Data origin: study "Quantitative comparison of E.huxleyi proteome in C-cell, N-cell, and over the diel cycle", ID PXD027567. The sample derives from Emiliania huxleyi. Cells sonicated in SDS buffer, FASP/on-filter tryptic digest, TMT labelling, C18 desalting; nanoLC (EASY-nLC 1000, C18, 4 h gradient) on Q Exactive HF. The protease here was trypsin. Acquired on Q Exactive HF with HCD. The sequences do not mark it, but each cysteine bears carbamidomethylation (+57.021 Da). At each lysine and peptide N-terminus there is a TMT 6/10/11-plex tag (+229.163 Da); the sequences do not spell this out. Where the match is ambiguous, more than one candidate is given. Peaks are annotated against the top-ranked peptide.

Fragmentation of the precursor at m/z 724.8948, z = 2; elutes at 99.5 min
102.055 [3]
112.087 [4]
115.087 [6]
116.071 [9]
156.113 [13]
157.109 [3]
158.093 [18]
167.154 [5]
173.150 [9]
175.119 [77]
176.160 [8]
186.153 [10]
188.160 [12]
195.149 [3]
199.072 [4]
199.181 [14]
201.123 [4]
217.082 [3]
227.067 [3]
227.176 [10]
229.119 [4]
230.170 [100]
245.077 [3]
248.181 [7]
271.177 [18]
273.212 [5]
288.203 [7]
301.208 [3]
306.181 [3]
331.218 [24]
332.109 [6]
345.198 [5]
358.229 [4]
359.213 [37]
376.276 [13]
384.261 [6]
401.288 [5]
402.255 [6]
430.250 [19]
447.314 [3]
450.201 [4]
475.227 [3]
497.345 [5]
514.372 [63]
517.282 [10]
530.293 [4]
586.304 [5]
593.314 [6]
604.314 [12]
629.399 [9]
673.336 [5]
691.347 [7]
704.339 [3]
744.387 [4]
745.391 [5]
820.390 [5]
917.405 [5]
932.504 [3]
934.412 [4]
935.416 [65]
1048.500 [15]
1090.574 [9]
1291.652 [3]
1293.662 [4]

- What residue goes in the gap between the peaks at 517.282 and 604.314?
  Observed difference: 87.032. Matching residue: serine (S). Residue mass: 87.032.

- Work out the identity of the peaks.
  y(1) +R (175.119) | y(2) +L (288.203) | y(3) +L (401.288) | y(4) +L (514.372) | y(5) +D (629.399) | y(8) +SSE (932.504) | y(10) +AS (1090.574) | b(1) +E (359.213) | b(2) +A (430.250) | b(3) +S (517.282) | b(4) +S (604.314) | b(5) +S (691.347) | b(6) +E (820.390) | b(7) +D (935.416) | b(8) +L (1048.500) | y(1)-H2O (157.109) | y(1)-NH3 (158.093) | y(2)-NH3 (271.177) | y(3)-NH3 (384.261) | y(4)-NH3 (497.345) | b(4)-H2O (586.304) | b(5)-H2O (673.336) | b(7)-H2O (917.405) | a(1) (331.218) | a(2) (402.255) | internal SE-H2O (199.072) | internal LL-CO (199.181) | internal DL-CO (201.123) | internal SE (217.082) | internal ED-H2O (227.067) | internal LL (227.176) | internal DL (229.119) | internal ED (245.077) | internal SED (332.109) | imm E (102.055) | imm R-NH3 (112.087) | intact tag (230.170)

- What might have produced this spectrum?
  {"EASSSEDLLLR": 0.99}

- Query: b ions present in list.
  b1, b2, b3, b4, b5, b6, b7 and b8.

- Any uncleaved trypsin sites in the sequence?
  No missed cleavages.

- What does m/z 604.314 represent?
  The identity of the m/z 604.314 peak is b(4): the first 4 residues (EASS), charge 1+.

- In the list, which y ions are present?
  y1, y2, y3, y4, y5, y8 and y10.